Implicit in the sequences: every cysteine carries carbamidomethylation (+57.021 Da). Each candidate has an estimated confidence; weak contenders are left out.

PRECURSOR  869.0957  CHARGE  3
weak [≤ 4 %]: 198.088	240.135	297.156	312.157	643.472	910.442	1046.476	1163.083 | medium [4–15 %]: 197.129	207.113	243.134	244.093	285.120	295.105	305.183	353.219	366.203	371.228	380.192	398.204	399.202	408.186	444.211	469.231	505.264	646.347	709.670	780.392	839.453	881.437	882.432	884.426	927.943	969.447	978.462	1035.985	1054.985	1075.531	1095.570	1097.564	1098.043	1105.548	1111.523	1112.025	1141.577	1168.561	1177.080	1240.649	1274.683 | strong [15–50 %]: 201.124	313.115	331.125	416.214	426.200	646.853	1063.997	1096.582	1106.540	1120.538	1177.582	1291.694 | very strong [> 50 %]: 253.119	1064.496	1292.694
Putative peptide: KIEPELEGSSAVTSHDSSTNGLISF (fairly high)
PTMs: none
Chemical formula: C111H177N29O43
Matched intensity: 37%
Bond coverage: 10 of 24
Protein: Glucose-6-phosphate isomerase (Gpi, P06745)
Residues: 524-548
Organism: Mus musculus
Residues whose order the peaks leave open: K1-E3, P4-E7, G8-A11, T13-S17, N20-G21, S24-F25
Annotation: [(1064.496, "b21(2+) isotope"), (253.119, "y2"), (1120.538, "b22(2+)"), (1063.997, "b21(2+)"), (1177.582, "b23(2+) isotope"), (1112.025, "b22-NH3(2+)"), (371.228, "b3"), (1177.080, "b23(2+)"), (366.203, "y3"), (884.426, "b17(2+)"), (1054.985, "b21-H2O(2+)"), (978.462, "b19(2+)"), (353.219, "b3-H2O"), (1240.649, "b12"), (927.943, "b18(2+)"), (469.231, "internal-IEPE"), (839.453, "b7"), (1168.561, "b23-NH3(2+)"), (1141.577, "b11")]

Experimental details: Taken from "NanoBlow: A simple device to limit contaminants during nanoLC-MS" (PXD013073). The sample comes from Mus musculus. Experimental condition: material: brain tryptic digest; dose: 100 ng peptide injected. Digestion of the proteins employed trypsin. MS instrument: Q Exactive | fragmentation: HCD.